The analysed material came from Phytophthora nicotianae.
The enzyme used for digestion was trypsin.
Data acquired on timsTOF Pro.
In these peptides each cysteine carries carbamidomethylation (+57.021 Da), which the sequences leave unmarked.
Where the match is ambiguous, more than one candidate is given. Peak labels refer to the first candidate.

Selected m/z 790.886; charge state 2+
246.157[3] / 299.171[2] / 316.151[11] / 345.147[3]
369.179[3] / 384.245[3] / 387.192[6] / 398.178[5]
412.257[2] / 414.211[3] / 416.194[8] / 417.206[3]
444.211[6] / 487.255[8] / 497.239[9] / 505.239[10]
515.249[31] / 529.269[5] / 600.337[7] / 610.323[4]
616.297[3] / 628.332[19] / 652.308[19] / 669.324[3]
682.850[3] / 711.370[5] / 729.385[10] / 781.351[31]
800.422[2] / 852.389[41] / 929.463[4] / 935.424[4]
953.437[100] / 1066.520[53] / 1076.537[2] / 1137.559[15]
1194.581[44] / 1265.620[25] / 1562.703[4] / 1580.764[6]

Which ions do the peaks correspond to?
ion	m/z
y2 +AR	246.16
y5 +SGD	505.24
y6 +F	652.31
y7 +E	781.35
y8 +A	852.39
y9 +T	953.44
y10 +I	1066.52
y11 +A	1137.56
y12 +G	1194.58
y13 +A	1265.62
y14 2+ +V	682.85
b3 +TDV	316.15
b4 +A	387.19
b5 +G	444.21
b6 +A	515.25
b7 +I	628.33
b8 +T	729.39
b9 +A	800.42
b10 +E	929.46
b11 +F	1076.54
y9-H2O	935.42
b4-H2O	369.18
b6-H2O	497.24
b7-H2O	610.32
b8-H2O	711.37
a6	487.26
a7	600.34
parent	1580.76
int. VAGA	299.17

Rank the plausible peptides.
1. TDVAGAITAEFSGDAR	confident

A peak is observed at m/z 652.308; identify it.
m/z 652.308: y6, the last 6 residues (FSGDAR), charge 1+.